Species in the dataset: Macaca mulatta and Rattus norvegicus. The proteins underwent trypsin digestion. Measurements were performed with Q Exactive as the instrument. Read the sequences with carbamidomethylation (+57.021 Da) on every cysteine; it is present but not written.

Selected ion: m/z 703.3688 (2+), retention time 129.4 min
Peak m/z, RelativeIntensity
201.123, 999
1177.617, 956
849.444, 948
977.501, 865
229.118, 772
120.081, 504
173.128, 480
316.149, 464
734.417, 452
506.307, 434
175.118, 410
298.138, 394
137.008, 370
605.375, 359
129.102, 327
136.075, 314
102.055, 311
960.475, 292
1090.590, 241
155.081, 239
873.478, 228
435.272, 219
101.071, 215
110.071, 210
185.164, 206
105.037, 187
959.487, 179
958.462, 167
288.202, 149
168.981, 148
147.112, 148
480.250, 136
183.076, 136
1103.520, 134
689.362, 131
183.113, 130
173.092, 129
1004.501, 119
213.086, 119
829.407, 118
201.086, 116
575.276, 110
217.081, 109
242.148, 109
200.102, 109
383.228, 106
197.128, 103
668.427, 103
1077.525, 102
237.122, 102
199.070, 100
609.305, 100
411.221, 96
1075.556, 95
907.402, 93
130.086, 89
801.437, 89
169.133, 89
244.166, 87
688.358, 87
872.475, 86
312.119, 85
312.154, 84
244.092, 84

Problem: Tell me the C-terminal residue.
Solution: Arginine, i.e. R.

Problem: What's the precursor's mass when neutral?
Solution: 1404.723 Da, the result of (m/z minus 1.00728) times 2.

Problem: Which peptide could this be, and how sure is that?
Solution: VQ[+0.9840]SLQDEVAFLR
Match confidence: 0.98

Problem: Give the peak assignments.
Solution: {"a2": 201.123, "y10": 1177.617, "y7": 849.444, "y8": 977.501, "b2": 229.118, "immonium F": 120.081, "b3": 316.149, "y6": 734.417, "y4": 506.307, "y1": 175.118, "b3-H2O": 298.138, "y5": 605.375, "immonium E": 102.055, "y8-NH3": 960.475, "y9": 1090.590, "y3": 435.272, "immonium Q": 101.071, "y8-H2O": 959.487, "y2": 288.202, "y8-H2O++": 480.250, "internal Q[+0.9840]S": 217.081, "internal LQ": 242.148, "internal Q[+0.9840]S-H2O": 199.070, "b4-H2O": 411.221, "internal QD": 244.092}

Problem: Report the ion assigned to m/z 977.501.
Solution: At m/z 977.501 the ion is y8, which denotes the last 8 residues (QDEVAFLR), charge 1+.

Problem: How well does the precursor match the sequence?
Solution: The mass error is -1.3 ppm, as the calculated m/z is 703.3697.

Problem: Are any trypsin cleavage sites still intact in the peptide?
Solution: There are none.